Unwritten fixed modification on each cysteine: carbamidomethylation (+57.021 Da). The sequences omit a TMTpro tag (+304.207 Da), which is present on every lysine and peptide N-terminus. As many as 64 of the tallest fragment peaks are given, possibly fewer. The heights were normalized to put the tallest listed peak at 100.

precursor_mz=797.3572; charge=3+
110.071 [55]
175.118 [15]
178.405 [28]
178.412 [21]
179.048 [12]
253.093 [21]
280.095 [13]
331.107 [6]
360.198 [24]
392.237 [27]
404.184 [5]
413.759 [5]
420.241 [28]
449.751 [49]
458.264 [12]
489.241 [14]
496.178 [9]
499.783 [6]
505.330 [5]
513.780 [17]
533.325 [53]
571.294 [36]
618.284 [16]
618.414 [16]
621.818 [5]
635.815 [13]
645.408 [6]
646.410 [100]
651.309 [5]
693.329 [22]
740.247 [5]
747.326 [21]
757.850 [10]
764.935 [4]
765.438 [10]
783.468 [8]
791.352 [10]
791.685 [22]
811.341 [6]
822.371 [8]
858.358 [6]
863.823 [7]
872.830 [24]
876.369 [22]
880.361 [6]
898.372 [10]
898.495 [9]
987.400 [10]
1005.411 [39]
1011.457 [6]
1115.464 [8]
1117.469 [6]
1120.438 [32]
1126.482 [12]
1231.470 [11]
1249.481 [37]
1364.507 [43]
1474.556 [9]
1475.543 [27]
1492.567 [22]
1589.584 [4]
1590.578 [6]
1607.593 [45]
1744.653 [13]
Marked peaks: 175.12 [y1 +R]; 360.20 [y3 +GQ]; 489.24 [y4 +E]; 618.28 [y5 +E]; 747.33 [y6 +E]; 876.37 [y7 +E]; 1005.41 [y8 +E]; 1120.44 [y9 +D]; 1249.48 [y10 +E]; 1364.51 [y11 +D]; 1492.57 [y12 +Q]; 1607.59 [y13 +D]; 1744.65 [y14 +H]; 872.83 [y14++]; 420.24 [b1 +D]; 533.33 [b2 +L]; 646.41 [b3 +I]; 783.47 [b4 +H]; 392.24 [b4++]; 898.50 [b5 +D]; 449.75 [b5++]; 513.78 [b6++ +Q]; 571.29 [b7++ +D]; 635.82 [b8++ +E]; 693.33 [b9++ +D]; 757.85 [b10++ +E]; 822.37 [b11++ +E]; 858.36 [y7-H2O]; 987.40 [y8-H2O]; 1231.47 [y10-H2O]; 1474.56 [y12-H2O]; 1475.54 [y12-NH3]; 1589.58 [y13-H2O]; 1590.58 [y13-NH3]; 863.82 [y14-H2O++]; 505.33 [a2]; 618.41 [a3]; 791.35 [prec-H2O+++]; 791.69 [prec-NH3+++]; 253.09 [internal-HD]; 496.18 [internal-HDQD]; 110.07 [imm. H]
Candidates, best first:
1. DLIHDQDEDEEEEEGQR	very high
Modified residues: only the fixed ones
Calculated monoisotopic mass: 2389.0478 Da
Precursor error: +0.8 ppm
Explained intensity: 83%
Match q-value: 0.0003
Source protein: NSFL1 cofactor p47 (NSFL1C, Q9UNZ2)
Residues: 77-93
Neutral mass: 2389.050 Da
Residues whose order the peaks leave open: G15-Q16

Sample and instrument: Organism(s): Homo sapiens. Sample details: strain: HCT116; material: cell lysate; extract: soluble fraction after 48-58 °C heat gradient; multiplexed treatments: water control, O-acetyl-ADP-ribose, ADP-ribose, nicotinamide, NAD, AMP (1 mM each). Protease used: trypsin. The mass spectrometer used was Orbitrap Fusion Lumos, with HCD as the fragmentation method.